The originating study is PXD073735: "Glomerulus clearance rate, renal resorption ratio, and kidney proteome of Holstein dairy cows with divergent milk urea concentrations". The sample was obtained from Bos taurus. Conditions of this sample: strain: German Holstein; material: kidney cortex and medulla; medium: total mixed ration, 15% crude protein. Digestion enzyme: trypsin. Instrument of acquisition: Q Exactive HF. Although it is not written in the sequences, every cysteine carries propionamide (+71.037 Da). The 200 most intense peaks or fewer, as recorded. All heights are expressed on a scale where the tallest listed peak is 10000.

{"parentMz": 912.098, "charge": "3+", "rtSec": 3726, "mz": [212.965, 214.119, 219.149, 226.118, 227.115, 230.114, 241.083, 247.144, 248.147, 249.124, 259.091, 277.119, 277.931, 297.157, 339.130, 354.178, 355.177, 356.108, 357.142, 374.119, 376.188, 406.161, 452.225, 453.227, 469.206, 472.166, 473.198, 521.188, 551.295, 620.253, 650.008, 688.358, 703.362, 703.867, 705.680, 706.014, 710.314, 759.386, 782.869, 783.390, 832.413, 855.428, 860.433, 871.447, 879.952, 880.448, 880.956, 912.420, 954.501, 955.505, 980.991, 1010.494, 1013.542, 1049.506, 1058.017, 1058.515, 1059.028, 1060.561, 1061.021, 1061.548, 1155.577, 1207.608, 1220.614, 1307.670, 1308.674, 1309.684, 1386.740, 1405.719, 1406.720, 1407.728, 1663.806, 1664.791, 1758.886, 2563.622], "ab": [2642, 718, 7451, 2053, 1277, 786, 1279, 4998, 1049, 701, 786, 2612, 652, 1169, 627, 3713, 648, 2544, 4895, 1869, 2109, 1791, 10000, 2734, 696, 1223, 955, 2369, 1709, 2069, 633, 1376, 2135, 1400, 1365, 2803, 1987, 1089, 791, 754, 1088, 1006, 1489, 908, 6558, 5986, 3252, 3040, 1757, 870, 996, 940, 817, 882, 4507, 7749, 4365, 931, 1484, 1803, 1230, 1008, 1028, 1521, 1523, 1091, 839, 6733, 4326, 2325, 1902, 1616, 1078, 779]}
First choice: VFEEDPGSDPQQPTFSLTAHVPQAH - near certain, 99%
Modified residues: none | Explained intensity: 74% | Bond coverage: 16 of 24 | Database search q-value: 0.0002 | From protein: Probable cytosolic iron-sulfur protein assembly protein CIAO1 (CIAO1, Q32PJ6) | Residues: 278-302 | Cleavage: one end was not made by the enzyme
Peak labels: 219.149 (a2), 226.118 (int PQ), 227.115 (y2), 241.083 (int EE-H2O), 247.144 (b2), 248.147 (b2 isotope), 249.124 (int TF), 259.091 (int EE), 277.119 (int FE), 297.157 (int PQA), 354.178 (int PQQ), 355.177 (y3), 356.108 (int EED-H2O), 357.142 (int DPGS), 374.119 (int EED), 376.188 (b3), 406.161 (int FEE), 452.225 (y4), 453.227 (y4 isotope), 469.206 (int DPQQ), 521.188 (int FEED), 551.295 (y5), 620.253 (b5), 688.358 (y6), 703.362 (y13²⁺), 703.867 (y13²⁺ isotope), 759.386 (y7), 860.433 (y8), 871.447 (y16-NH3²⁺), 879.952 (y16²⁺), 880.448 (y16²⁺ isotope), 880.956 (y16²⁺ 2nd isotope), 980.991 (y18²⁺), 1049.506 (y20-NH3²⁺), 1058.017 (y20²⁺), 1058.515 (y20²⁺ isotope), 1060.561 (y10), 1207.608 (y11), 1308.674 (y12), 1309.684 (y12 isotope), 1405.719 (y13), 1406.720 (y13 isotope), 1407.728 (y13 2nd isotope), 1758.886 (y16)